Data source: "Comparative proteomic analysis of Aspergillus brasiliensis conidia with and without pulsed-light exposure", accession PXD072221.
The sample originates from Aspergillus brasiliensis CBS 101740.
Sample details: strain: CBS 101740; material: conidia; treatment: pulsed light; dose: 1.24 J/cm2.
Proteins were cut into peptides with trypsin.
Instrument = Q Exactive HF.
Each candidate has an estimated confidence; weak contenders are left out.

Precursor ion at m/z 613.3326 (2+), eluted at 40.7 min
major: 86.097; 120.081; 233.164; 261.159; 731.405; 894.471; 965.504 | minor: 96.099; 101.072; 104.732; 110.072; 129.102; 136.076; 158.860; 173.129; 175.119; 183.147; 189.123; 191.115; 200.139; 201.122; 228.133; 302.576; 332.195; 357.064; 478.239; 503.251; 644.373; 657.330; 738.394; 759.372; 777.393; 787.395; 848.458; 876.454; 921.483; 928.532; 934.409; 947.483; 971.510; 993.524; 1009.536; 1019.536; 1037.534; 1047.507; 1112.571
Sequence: LFAYSRPTTVA (prob. 0.99)
Modifications: none
Formula: C57H88N14O16
Monoisotopic mass: 1224.6503 Da
Precursor mass error: +0.3 ppm
Explained intensity: 80%
Bonds covered: 7 of 10
Protein match: 60S ribosomal protein L20 (ASPBRDRAFT_40340, A0A1L9UTL2)
Residues: 169-179
Protein's organism: Aspergillus brasiliensis
Precursor neutral mass: 1224.651 Da
Order not shown by the fragments: P7-T9, V10-A11
Fragment matches:
m/z 189.12: y2
m/z 644.37: y6
m/z 731.41: y7
m/z 894.47: y8
m/z 965.50: y9
m/z 1112.57: y10
m/z 261.16: b2
m/z 332.20: b3
m/z 738.39: b6
m/z 1037.53: b9
m/z 876.45: y8-H2O
m/z 947.48: y9-H2O
m/z 1019.54: b9-H2O
m/z 233.16: a2
m/z 173.13: int(TV-CO)
m/z 201.12: int(TV)
m/z 478.24: int(AYSR)
m/z 86.10: Imm-L/I
m/z 120.08: Imm-F
m/z 136.08: Imm-Y